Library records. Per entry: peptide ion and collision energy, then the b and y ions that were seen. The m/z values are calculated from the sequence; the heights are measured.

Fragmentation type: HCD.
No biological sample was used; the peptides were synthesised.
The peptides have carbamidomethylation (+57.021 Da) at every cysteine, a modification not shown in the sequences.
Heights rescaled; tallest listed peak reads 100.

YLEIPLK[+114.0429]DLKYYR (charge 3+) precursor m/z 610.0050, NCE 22
(277.155, 27) [b2]|(371.716, 2) [y5 2+]|(406.197, 22) [b3]|(501.246, 1) [y3]|
(519.281, 7) [b4]|(606.840, 1) [y8 2+]|(655.367, 87) [y9 2+]|(711.909, 29) [y10 2+]|
(776.430, 100) [y11 2+]|(832.972, 11) [y12 2+]

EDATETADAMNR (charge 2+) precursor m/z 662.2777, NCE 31
(175.119, 23) [y1]|(245.077, 25) [b2]|(316.114, 22) [b3]|(491.239, 42) [y4]|
(606.266, 40) [y5]|(677.304, 54) [y6]|(778.351, 100) [y7]|(907.394, 53) [y8]|
(1008.441, 37) [y9]|(1079.479, 13) [y10]

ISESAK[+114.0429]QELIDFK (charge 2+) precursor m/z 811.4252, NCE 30
(147.113, 27) [y1]|(201.123, 20) [b2]|(294.181, 100) [y2]|(330.166, 4) [b3]|
(409.208, 81) [y3]|(417.198, 7) [b4]|(488.235, 5) [b5]|(494.241, 2) [b8 2+]|
(522.292, 33) [y4]|(567.811, 16) [y8 2+]|(603.330, 11) [y9 2+]|(635.376, 26) [y5]|
(646.846, 28) [y10 2+]|(664.838, 2) [b11 2+]|(711.367, 15) [y11 2+]|(730.373, 17) [b6]|
(754.883, 50) [y12 2+]|(764.419, 34) [y6]|(858.432, 7) [b7]|(892.477, 55) [y7]|
(987.474, 10) [b8]|(1100.558, 15) [b9]|(1134.615, 40) [y8]|(1205.652, 22) [y9]|
(1213.642, 9) [b10]|(1292.684, 31) [y10]|(1328.669, 7) [b11]|(1421.727, 10) [y11]|
(1508.759, 6) [y12]